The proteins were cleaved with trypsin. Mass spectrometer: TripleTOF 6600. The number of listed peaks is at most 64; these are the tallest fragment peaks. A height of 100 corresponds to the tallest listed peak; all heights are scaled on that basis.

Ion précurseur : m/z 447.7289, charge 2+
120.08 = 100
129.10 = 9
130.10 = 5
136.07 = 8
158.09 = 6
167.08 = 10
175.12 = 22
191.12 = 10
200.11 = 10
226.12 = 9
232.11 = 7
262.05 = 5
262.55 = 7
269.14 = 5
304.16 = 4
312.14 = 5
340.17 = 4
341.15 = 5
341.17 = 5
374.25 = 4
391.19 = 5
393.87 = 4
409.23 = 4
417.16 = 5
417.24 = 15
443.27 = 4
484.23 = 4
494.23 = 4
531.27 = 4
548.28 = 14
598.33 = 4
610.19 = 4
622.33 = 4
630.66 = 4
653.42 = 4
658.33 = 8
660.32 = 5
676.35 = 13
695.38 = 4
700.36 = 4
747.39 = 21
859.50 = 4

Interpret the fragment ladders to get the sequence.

Precursor: m/z 447.7289; charge: 2+; neutral mass: 893.443 Da.

y ladder (C-terminus first), start = water + proton (19.018):
y1 175.12: +156.10 = R
y2 304.16: +129.04 = E
y4 548.28: +244.12 = maybe F + P, or L/I + M; order not shown
y5 676.35: +128.07 = Q
y6 747.39: +71.04 = A
From the final y ion to the whole peptide (MH+): 147.06 = F

Combined: FAQ(244.12 Da)ER. These steps give only the mass of each gap.

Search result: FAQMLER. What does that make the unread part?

ML accounts for the 244.12 gap (calc. 244.125).
Calculated mass 893.443 Da; observed 893.443 Da.

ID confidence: high, 99%
Fragment matches:
120.08 imm(F)
175.12 y1
747.39 y6
548.28 y4
676.35 y5
191.12 a2
658.33 y5-H2O
304.16 y2